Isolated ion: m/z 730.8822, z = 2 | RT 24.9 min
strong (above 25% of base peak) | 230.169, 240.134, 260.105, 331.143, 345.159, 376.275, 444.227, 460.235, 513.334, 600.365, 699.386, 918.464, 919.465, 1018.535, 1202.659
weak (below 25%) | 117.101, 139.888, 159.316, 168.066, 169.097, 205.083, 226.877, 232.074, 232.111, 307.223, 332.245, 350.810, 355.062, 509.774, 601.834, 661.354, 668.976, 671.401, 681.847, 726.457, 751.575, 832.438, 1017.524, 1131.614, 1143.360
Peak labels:
mz,ion
230.17,intact tag
232.11,a2
260.11,b2
331.14,b3
345.16,internal C(cam)AL
376.28,y1
444.23,b4
513.33,y2
600.37,y3
671.40,y4
918.46,y6
1017.52,y7
Call: VC(cam)ALVSC(cam)ASHK(tmt)
Confidence in the match: almost certain
Other possibilities: n/a
PTMs: carbamidomethylation on C2, carbamidomethylation on C7 and a TMT 6/10/11-plex tag on K11 | Molecular formula: C58[13C]4H106N17[15N]O18S2 | Theoretical neutral mass: 1459.7478 Da | Precursor error: +1.4 ppm | Intensity explained: 42% | Bonds covered: 8 of 10 | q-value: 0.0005 | From protein: NADP-dependent oxidoreductase domain-containing protein (AKR1B1, A0ABI7WVV4) | Location: 298-308 | Organism: Felis catus | Precursor neutral mass: 1459.750 Da

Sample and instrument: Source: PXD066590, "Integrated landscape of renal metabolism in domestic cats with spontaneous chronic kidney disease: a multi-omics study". Sampled organism(s): Felis catus. Sample conditions: material: kidney cortex. Peptides were produced with trypsin as the protease. Data were collected on Orbitrap Fusion Lumos.